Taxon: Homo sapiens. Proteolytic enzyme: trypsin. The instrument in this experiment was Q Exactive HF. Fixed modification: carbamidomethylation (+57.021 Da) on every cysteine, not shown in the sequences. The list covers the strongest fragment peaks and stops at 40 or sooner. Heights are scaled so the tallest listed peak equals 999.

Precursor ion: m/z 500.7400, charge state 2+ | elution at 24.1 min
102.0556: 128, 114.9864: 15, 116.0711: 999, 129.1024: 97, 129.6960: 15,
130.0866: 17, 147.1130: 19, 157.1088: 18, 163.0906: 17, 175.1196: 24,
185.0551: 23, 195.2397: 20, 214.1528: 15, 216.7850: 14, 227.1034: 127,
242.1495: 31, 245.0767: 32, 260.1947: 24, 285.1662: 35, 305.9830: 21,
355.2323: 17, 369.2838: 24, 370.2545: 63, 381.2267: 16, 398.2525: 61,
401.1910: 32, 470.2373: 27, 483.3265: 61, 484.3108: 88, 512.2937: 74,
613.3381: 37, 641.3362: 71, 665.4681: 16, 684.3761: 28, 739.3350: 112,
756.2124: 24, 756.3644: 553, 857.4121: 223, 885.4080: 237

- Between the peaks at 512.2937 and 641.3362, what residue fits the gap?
  The residue matching the gap of 129.0425 is glutamate (E), residue mass 129.0426.

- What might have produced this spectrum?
  RQINEDEP, confident

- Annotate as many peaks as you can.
  116.07 -> y1 | 756.36 -> b6 | 885.41 -> b7 | 857.41 -> a7 | 102.06 -> imm(E) | 227.10 -> y2-H2O | 739.34 -> b6-NH3 | 512.29 -> b4 | 641.34 -> b5 | 370.25 -> a3 | 398.25 -> b3 | 613.34 -> a5 | 285.17 -> b2 | 245.08 -> internal ED | 242.15 -> internal QI | 381.23 -> b3-NH3

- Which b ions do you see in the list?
  b2, b3, b4, b5, b6 and b7.

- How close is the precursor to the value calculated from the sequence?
  Calculation gives m/z 500.7383, hence an error of +3.3 ppm.

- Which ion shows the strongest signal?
  Identity of m/z 116.0711: y1 - the last residue (P), charge 1+.